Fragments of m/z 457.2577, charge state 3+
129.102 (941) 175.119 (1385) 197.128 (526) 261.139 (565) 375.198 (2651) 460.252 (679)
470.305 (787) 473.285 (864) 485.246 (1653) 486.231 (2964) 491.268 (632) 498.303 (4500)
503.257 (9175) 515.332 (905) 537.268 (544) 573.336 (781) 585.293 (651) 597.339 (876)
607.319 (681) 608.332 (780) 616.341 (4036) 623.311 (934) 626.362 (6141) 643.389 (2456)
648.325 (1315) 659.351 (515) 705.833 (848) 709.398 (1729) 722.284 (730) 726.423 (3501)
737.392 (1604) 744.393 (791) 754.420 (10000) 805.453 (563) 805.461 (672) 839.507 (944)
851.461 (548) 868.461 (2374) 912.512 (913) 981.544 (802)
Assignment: LRVEQQIQAER
Confidence: high
Mods: none
Elemental formula: C57H100N20O19
Calculated monoisotopic mass: 1368.7474 Da
Error: +2.8 ppm
Matched intensity: 67%
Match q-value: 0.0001
Protein: AAA+ ATPase domain-containing protein (CHLRE_03g144967v5, A0A2K3DV76)
Residues: 167-177
Species: Chlamydomonas reinhardtii
Neutral mass: 1368.751 Da
Annotated peaks:
129.102 (941)[unknown] 175.119 (1385)[y1] 197.128 (526)[unknown] 261.139 (565)[unknown] 375.198 (2651)[y3] 460.252 (679)[unknown]
470.305 (787)[a4] 473.285 (864)[unknown] 485.246 (1653)[y4-H2O] 486.231 (2964)[y4-NH3] 491.268 (632)[unknown] 498.303 (4500)[b4]
503.257 (9175)[y4] 515.332 (905)[unknown] 537.268 (544)[unknown] 573.336 (781)[unknown] 585.293 (651)[unknown] 597.339 (876)[unknown]
607.319 (681)[unknown] 608.332 (780)[unknown] 616.341 (4036)[y5] 623.311 (934)[unknown] 626.362 (6141)[b5] 643.389 (2456)[unknown]
648.325 (1315)[unknown] 659.351 (515)[unknown] 705.833 (848)[unknown] 709.398 (1729)[unknown] 722.284 (730)[unknown] 726.423 (3501)[a6]
737.392 (1604)[b6-NH3] 744.393 (791)[y6] 754.420 (10000)[b6] 805.453 (563)[unknown] 805.461 (672)[unknown] 839.507 (944)[unknown]
851.461 (548)[unknown] 868.461 (2374)[unknown] 912.512 (913)[unknown] 981.544 (802)[unknown]

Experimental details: The origin of the sample is Chlamydomonas reinhardtii. Cells disrupted with glass beads; membrane-enriched pellet solubilized in SDS/Laemmli, stacked in NuPAGE gel, in-gel trypsin digestion; nanoLC-MS/MS on a C18 column with 120-min gradient, Q Exactive HF, label-free. Recorded for this sample: material: cells, membrane-enriched pellet; treatment: control (UV-B blocked); time: 16 h; medium: High Salt Medium. The proteins underwent trypsin digestion. MS used: Q Exactive HF.